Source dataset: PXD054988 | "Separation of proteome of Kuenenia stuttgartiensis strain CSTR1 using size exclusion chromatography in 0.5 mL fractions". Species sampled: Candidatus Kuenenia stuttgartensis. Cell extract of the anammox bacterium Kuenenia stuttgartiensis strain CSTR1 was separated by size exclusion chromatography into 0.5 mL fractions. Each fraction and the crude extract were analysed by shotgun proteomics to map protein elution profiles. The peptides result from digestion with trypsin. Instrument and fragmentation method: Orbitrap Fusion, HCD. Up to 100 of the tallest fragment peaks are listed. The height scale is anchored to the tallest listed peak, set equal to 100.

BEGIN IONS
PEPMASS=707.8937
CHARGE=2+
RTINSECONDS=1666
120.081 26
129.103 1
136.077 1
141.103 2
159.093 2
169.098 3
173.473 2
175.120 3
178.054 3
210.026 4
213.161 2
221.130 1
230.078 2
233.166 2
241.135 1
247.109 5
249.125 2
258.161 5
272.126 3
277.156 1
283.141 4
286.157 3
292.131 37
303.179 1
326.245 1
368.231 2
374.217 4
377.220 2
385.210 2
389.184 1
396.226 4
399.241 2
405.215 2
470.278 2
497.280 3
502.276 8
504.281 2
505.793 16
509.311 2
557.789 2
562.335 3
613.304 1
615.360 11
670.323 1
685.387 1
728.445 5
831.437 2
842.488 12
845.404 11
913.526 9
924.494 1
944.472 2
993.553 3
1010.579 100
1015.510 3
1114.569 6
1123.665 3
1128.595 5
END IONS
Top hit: SGFLPANLIQAQR, very high, 99%
Mods: none | Formula: C63H103N19O18 | Error: -0.0 ppm | Bond coverage: 9 of 12 | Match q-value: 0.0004 | Measured neutral mass: 1413.773 Da | Residues whose order the peaks leave open: S1-F3, P5-A6
Ions assigned: y(9) (1010.579), b(3) (292.131), imm. F (120.081), y(9)(2+) (505.793), y(7) (842.488), y(5) (615.360), b(9) (913.526), y(6) (728.445), int(LPAN) (396.226), int(PAN) (283.141), y(3) (374.217), y(1) (175.120), y(9)-NH3 (993.553), y(10)(2+) (562.335), y(10) (1123.665), int(PA) (169.098), y(9)-NH3(2+) (497.280), a(4) (377.220), b(4) (405.215), int(PANLI) (509.311), int(PA-CO) (141.103), y(2) (303.179), b(7)-NH3 (670.323)